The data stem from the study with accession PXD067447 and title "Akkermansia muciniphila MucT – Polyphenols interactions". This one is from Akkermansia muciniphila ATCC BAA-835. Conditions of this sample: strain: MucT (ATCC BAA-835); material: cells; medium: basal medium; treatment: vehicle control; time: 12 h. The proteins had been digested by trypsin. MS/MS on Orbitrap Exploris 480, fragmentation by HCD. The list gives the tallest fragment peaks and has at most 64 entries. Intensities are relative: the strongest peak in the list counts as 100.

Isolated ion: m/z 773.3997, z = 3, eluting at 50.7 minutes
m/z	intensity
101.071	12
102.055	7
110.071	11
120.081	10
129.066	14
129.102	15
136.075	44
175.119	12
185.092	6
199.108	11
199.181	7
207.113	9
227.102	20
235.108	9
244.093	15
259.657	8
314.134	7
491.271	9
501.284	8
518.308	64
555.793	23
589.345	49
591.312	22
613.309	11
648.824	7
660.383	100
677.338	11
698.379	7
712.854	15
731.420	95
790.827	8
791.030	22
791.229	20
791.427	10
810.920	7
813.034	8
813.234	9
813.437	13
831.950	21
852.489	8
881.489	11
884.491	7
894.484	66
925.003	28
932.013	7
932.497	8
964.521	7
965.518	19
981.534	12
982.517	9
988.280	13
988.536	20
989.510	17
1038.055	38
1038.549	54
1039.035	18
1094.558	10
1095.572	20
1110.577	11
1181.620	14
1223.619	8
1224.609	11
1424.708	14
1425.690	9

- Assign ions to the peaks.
  y1 +R = 175.119; y4 +PFV = 518.308; y4++ = 259.657; y5 +A = 589.345; y6 +A = 660.383; y7 +A = 731.420; y8 +Y = 894.484; y9 +A = 965.518; y10 +E = 1094.558; y11 +E = 1223.619; y15++ = 831.950; y16++ +V = 881.489; y17++ +S = 925.003; y18++ +E = 989.510; y19++ +P = 1038.055; b2 +GA = 129.066; b3 +D = 244.093; b11 = 1095.572; b12 +E = 1224.609; b13++ +E = 677.338; b14 +A = 1424.708; b14++ = 712.854; y4-NH3 = 501.284; a2 = 101.071; int(PE-CO) = 199.108; int(AY-CO) = 207.113; int(PE) = 227.102; int(AY) = 235.108; int(PES) = 314.134; Imm-E = 102.055; Imm-F = 120.081; Imm-Y = 136.075; y19++ iso1 = 1038.549

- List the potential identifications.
  GADPESVGRLLEEAYAAAPFVR
Estimated probability: 0.99